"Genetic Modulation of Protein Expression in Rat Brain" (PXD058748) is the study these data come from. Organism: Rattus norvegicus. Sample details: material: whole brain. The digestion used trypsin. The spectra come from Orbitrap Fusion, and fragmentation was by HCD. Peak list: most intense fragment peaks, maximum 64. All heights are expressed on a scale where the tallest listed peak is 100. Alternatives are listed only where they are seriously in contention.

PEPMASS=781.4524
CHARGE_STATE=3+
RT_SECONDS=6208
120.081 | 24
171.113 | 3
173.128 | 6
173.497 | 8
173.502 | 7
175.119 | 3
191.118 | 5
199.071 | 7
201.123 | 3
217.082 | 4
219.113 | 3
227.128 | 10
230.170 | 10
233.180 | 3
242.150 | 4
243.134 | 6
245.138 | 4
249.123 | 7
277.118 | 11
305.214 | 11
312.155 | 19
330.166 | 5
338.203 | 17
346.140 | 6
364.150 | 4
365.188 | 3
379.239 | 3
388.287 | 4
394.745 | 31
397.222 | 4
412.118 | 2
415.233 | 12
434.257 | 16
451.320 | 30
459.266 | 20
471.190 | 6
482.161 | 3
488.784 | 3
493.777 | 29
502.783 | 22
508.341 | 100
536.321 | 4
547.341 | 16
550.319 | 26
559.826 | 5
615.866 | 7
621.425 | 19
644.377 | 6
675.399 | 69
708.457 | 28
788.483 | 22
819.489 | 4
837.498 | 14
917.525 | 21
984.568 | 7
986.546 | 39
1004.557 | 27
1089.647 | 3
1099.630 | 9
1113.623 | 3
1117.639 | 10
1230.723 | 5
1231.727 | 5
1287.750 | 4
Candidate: [+304.2071]-ELQLESLLGAFESLGK[+304.2071] (0.99)
Theoretical neutral mass: 2341.3390 Da; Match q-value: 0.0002; Taxon: Rattus norvegicus; Observed mass: 2341.335 Da; Stretches of unproven order: none
Ion assignments: immonium F = 120.08, LG internal = 171.11, SL-CO internal = 173.13, AF-CO internal = 191.12, ES-H2O internal = 199.07, SL internal = 201.12, ES internal = 217.08, AF internal = 219.11, LQ internal = 242.15, LE internal = 243.13, FE-CO internal = 249.12, FE internal = 277.12, tag ion = 305.21, LES-H2O internal = 312.16, LES internal = 330.17, FES-H2O internal = 346.14, FES internal = 364.15, b1 = 434.26, y1 = 451.32, y2 = 508.34, b2 = 547.34, y3 = 621.43, b3 = 675.40, y4 = 708.46, b4 = 788.48, y5-H2O = 819.49, y5 = 837.50, b5 = 917.53, y6 = 984.57, b6-H2O = 986.55, b6 = 1004.56, a7 = 1089.65, b7-H2O = 1099.63, b7 = 1117.64, b8 = 1230.72, b8 M+1 = 1231.73, b9 = 1287.75